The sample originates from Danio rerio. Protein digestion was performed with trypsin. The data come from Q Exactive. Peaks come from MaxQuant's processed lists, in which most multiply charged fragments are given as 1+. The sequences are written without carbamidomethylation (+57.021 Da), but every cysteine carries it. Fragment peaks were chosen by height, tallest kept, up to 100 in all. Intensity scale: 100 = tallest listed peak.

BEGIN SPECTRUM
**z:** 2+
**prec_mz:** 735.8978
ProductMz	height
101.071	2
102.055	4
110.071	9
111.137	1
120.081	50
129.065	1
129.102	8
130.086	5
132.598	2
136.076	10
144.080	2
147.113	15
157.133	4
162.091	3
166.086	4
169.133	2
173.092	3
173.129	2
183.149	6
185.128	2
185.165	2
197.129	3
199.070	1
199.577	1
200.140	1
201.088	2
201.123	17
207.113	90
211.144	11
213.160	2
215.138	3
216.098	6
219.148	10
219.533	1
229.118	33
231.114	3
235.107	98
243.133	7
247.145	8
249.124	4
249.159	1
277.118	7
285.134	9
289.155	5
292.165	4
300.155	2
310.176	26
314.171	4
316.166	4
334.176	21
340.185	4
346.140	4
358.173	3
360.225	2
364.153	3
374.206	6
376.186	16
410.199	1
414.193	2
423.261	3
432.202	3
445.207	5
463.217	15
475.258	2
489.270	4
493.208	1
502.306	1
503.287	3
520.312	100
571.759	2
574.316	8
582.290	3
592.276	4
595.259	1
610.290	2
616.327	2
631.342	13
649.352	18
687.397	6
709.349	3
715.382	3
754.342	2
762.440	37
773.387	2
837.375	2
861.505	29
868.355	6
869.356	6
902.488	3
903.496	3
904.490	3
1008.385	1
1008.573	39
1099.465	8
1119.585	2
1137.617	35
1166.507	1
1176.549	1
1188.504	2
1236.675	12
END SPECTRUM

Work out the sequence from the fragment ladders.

The 2+ precursor ion, m/z 735.8978, has neutral mass 1469.781 Da.

y-ion ladder, read starting at the C-terminus, from H2O plus a proton (19.018):
y1 147.113: +128.095 = K
y2 310.176: +163.063 = Y
y3 423.261: +113.085 = L/I
y4 520.312: +97.051 = P
y5 649.352: +129.040 = E
y6 762.440: +113.088 = L/I
y7 861.505: +99.065 = V
y8 1008.573: +147.068 = F
y9 1137.617: +129.044 = E
y10 1236.675: +99.058 = V
Spacing between the final y ion and MH+: 234.11 = a gap (could be A + Y, or F + S, or H + P, in either order)

b series, read from the N-terminus, starting from a proton (1.007):
b2 235.107: +234.100 = a gap (could be A + Y, or F + S, or H + P, in either order)
b3 334.176: +99.069 = V
b4 463.217: +129.041 = E
b5 610.290: +147.073 = F
b6 709.349: +99.059 = V

The steps fix <234.100>VEFVLEPLYK, where a mass stands for residues that they leave open. I and L are not distinguished.

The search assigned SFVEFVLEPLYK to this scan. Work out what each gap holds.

The gap of 234.100 is SF, calculated 234.100.
Total: 1469.781 Da calculated, 1469.781 Da from the precursor.

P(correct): 99%
Explained peaks: y4 at 520.312 | b2 at 235.107 | a2 at 207.113 | immonium F at 120.081 | y8 at 1008.573 | y6 at 762.440 | y9 at 1137.617 | internal VE at 229.118 | y7 at 861.505 | y2 at 310.176 | b3 at 334.176 | y5 at 649.352 | internal VE-CO at 201.123 | internal FVE at 376.186 | y1 at 147.113 | b4 at 463.217 | y5-H2O at 631.342 | y10 at 1236.675 | internal PL at 211.144 | internal FV-CO at 219.148 | immonium Y at 136.076 | internal FV at 247.145 | y1-H2O at 129.102 | internal EF at 277.118 | internal LE at 243.133 | internal PL-CO at 183.149 | internal PLY at 374.206 | b4-H2O at 445.207 | y1-NH3 at 130.086 | immonium E at 102.055 | y2-H2O at 292.165 | internal LEP at 340.185 | b5-H2O at 592.276 | internal EFVL at 489.270 | b3-H2O at 316.166 | internal EF-CO at 249.124 | internal LE-CO at 215.138 | b6 at 709.349 | y3 at 423.261 | y4-NH3 at 503.287 | internal FVE-H2O at 358.173 | a5 at 582.290 | internal VEFV at 475.258 | internal VL-CO at 185.165 | b5 at 610.290 | internal VL at 213.160 | internal FVL at 360.225 | y4-H2O at 502.306